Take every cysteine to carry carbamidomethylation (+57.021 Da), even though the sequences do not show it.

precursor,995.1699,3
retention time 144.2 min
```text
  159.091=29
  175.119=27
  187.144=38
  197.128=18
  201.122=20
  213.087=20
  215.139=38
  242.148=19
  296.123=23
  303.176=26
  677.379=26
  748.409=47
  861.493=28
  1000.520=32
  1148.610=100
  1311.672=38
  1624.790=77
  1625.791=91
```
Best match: TLVQGAIMEGLVM(+15.99)PDTYADTLAQFVGAR (confidence 0.75); TLVQGAIM(+15.99)EGLVMPDTYADTLAQFVGAR (confidence 0.15)
Neutral mass: 2982.488 Da
Peak identities (top candidate):
175.119: y1+
303.176: y3+
677.379: y6+
748.409: y7+
861.493: y8+
1148.610: y11+
1311.672: y12+
1624.790: y15+
215.139: b2+
1000.520: b10+
197.128: b2-H2O+
187.144: a2+
213.087: internal PD
242.148: internal GAI
1625.791: y15+ M+1

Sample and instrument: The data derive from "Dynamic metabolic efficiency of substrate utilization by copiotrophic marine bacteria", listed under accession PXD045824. Species in the dataset: Alteromonas macleodii and Ruegeria pomeroyi DSS-3. Sample conditions: strain: DSS-3; material: cells; medium: acetate. enzyme=trypsin. The peptides were measured on Orbitrap Fusion.